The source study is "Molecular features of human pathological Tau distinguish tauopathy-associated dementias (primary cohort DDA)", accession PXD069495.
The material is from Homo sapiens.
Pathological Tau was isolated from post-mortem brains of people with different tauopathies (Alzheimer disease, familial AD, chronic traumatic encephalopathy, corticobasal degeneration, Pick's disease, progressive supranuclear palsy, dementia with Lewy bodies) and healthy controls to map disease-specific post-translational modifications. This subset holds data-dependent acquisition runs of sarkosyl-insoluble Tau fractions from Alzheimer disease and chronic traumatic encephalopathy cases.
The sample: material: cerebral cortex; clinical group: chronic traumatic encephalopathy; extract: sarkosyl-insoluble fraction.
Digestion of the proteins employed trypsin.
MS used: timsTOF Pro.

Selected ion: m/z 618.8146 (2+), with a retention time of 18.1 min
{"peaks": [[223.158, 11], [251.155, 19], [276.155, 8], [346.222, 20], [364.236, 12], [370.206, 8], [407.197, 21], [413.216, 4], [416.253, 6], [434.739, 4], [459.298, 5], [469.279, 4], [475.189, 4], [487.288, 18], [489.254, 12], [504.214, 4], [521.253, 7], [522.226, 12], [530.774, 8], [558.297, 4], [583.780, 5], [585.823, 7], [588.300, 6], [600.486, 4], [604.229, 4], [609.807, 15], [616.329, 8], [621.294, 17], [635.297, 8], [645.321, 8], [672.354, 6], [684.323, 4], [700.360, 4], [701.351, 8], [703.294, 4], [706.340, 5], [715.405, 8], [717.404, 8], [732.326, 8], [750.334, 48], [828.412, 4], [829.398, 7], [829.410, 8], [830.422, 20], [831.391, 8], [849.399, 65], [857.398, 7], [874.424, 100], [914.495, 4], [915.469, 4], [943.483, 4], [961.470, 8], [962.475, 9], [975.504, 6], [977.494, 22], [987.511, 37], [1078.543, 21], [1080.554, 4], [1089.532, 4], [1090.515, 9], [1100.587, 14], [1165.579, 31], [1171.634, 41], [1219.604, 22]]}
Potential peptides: {"ASTKVEVDMEK": 0.99}
Modifications: none; Chemical formula: C51H89N13O20S; Calculated monoisotopic mass: 1235.6068 Da; Bond coverage: 10 of 10; Source protein: Vesicle-fusing ATPase (NSF, P46459); Organism: Homo sapiens; Neutral mass: 1235.615 Da; Order not fixed by the main ion series: none
Peak identities: 276.16 y2, 370.21 b4-H2O, 407.20 y3, 416.25 internal-STKV, 469.28 b5-H2O, 475.19 internal-EVDM, 487.29 b5, 489.25 y8 2+, 504.21 y4-H2O, 522.23 y4, 530.77 y9-H2O 2+, 609.81 parent-H2O 2+, 616.33 b6, 621.29 y5, 715.41 b7, 732.33 y6-H2O, 750.33 y6, 830.42 b8, 831.39 y7-H2O, 849.40 y7, 961.47 b9, 962.48 b9 13C, 977.49 y8, 1078.54 y9, 1090.52 b10, 1165.58 y10
Probably mixed in: HLIPAANTGESK [z=2] - 364.24 b3, 521.25 y5, 635.30 y6, 706.34 y7, 717.40 b7, 874.42 y9, 987.51 y10